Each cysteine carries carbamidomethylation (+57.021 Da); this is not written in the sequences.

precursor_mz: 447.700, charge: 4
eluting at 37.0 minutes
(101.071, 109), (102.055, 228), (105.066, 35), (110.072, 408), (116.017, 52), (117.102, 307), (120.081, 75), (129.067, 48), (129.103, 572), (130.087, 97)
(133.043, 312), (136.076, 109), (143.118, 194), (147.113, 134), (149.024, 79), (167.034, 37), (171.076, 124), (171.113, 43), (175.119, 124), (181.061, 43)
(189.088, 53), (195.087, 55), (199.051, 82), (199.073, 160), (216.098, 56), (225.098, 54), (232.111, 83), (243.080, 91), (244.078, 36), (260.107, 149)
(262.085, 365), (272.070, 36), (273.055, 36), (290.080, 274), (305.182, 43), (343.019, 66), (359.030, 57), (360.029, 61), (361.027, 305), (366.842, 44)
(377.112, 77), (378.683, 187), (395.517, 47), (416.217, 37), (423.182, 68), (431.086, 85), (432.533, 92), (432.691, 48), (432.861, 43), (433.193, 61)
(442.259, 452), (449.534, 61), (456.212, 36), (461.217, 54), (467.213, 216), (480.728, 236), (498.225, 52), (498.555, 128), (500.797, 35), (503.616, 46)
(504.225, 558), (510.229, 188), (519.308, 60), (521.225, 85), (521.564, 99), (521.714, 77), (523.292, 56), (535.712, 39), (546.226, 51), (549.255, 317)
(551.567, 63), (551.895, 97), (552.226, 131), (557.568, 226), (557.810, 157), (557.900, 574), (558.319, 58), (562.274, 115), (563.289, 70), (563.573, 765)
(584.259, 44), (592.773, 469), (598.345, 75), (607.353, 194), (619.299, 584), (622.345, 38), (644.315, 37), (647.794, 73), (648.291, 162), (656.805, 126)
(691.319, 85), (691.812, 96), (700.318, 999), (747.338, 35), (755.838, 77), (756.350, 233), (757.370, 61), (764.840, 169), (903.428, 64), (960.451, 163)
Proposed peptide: VCESQSHGFHGLCNR (confidence 0.99)
PTMs: only the fixed ones; Chemical formula: C72H110N26O24S2; Monoisotopic mass: 1786.7628 Da; Explained intensity: 54%; Cleavages seen: 13 of 14; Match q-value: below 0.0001; Residues the ladder does not order: C13-N14
Peak annotations:
700.318	y12(2+)
563.573	y14(3+)
619.299	y5
592.773	y10(2+)
110.072	immonium H
262.085	int CE-CO
549.255	y9(2+)
133.043	immonium C(cam)
290.080	int CE
480.728	y8(2+)
756.350	y6
102.055	immonium E
467.213	y12(3+)
143.118	int GL-CO
510.229	y13(3+)
378.683	y6(2+)
764.840	y13(2+)
960.451	y8
648.291	y11-NH3(2+)
260.107	b2
656.805	y11(2+)
175.119	y1
562.274	y4
101.071	immonium Q
691.812	y12-NH3(2+)
691.319	y12-H2O(2+)
232.111	a2
377.112	int CES
755.838	y13-H2O(2+)
120.081	immonium F
647.794	y11-H2O(2+)
903.428	y7
216.098	int SQ
195.087	int HG
225.098	y3(2+)
395.517	y10(3+)
584.259	y10-NH3(2+)
171.113	int GL
272.070	int CE-H2O

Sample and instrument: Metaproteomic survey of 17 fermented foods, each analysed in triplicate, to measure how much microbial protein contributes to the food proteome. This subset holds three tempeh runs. The sample: material: tempeh; extract: SDS lysate, S-Trap tryptic peptides. Digested with trypsin. Note that the data were acquired on Orbitrap Exploris 480 with HCD fragmentation.